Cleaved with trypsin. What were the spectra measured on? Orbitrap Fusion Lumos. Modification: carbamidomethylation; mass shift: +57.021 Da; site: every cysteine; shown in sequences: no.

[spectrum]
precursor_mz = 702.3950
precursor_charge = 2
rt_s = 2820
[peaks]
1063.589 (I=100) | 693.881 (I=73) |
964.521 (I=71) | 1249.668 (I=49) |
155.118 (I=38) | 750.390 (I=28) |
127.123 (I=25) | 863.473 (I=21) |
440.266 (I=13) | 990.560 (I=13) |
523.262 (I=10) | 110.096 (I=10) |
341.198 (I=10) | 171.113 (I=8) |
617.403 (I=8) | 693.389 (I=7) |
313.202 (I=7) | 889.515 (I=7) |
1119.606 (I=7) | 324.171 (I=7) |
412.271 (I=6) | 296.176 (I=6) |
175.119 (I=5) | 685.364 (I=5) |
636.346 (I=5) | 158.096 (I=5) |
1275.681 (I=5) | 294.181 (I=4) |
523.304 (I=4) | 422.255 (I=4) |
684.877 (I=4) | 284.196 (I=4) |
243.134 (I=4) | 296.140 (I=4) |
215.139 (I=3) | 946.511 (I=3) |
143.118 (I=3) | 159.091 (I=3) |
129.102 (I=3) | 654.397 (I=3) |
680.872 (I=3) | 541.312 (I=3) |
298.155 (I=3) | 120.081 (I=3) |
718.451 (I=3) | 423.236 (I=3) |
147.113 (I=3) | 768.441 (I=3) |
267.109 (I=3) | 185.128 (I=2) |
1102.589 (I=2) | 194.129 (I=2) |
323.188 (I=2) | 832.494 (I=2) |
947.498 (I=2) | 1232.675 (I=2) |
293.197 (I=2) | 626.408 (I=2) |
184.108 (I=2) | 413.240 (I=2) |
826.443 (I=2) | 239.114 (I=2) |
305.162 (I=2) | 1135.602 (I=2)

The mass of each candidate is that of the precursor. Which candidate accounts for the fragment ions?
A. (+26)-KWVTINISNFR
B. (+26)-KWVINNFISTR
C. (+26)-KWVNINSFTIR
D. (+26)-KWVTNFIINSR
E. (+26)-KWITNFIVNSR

The answer is A.

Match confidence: probable, 90%
Interpreted peaks:
* 1063.589 = y9
* 693.881 = parent-NH3 2+
* 964.521 = y8
* 1249.668 = y10
* 155.118 = b1
* 750.390 = y6
* 127.123 = a1
* 863.473 = y7
* 440.266 = b3
* 523.262 = y4
* 341.198 = b2
* 693.389 = parent-H2O 2+
* 313.202 = a2
* 324.171 = b2-NH3
* 412.271 = a3
* 175.119 = y1
* 636.346 = y5
* 523.304 = b4-H2O
* 422.255 = b3-H2O
* 215.139 = internal TI
* 946.511 = y8-H2O
* 159.091 = immonium W
* 654.397 = b5
* 541.312 = b4
* 120.081 = immonium F
* 423.236 = b3-NH3
* 768.441 = b6
* 323.188 = b2-H2O
* 947.498 = y8-NH3
* 305.162 = y2-NH3